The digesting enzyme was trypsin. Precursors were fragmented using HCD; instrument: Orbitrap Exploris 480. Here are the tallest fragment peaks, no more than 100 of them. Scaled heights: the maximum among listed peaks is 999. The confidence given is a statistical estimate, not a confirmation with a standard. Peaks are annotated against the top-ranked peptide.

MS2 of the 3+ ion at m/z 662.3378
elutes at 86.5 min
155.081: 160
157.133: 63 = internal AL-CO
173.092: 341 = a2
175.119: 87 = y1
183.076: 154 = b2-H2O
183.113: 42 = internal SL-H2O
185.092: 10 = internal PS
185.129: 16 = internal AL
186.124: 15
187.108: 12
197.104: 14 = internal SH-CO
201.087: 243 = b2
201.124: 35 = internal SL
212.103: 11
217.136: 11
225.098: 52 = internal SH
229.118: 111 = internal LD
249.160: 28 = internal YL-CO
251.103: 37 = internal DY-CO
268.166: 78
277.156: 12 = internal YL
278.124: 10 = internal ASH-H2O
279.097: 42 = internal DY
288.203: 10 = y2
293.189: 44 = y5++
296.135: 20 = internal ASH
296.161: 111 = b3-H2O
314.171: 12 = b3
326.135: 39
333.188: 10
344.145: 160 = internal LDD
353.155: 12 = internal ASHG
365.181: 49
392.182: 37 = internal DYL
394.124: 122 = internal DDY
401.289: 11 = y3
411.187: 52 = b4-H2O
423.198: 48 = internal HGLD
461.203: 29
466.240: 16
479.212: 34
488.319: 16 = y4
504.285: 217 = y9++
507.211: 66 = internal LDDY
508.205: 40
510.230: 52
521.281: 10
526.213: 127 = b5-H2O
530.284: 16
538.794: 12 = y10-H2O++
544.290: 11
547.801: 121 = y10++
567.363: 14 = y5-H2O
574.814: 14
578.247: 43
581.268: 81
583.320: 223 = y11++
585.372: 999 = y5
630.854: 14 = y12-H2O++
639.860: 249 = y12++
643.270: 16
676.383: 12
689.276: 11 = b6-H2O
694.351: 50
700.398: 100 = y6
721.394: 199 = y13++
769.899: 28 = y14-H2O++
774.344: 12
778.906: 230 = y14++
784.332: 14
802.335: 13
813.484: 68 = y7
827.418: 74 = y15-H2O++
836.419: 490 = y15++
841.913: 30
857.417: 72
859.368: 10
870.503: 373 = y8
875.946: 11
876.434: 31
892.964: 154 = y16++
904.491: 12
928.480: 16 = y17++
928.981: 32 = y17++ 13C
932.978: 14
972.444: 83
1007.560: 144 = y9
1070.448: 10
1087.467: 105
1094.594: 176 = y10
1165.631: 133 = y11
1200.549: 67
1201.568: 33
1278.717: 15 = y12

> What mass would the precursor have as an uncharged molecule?
Applying (m/z − 1.00728) × 3 yields 1983.992 Da.

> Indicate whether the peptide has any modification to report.
Nope.

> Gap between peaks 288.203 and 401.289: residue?
The gap amounts to 113.086; the matching residue is leucine or isoleucine (L/I) at residue mass 113.084.

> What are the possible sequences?
EALDDYLASHGLDPSLLR
Certainty: 0.99

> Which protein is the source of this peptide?
GmrSD restriction endonucleases N-terminal domain-containing protein (Pden_1528, A1B284), residues 565 to 582.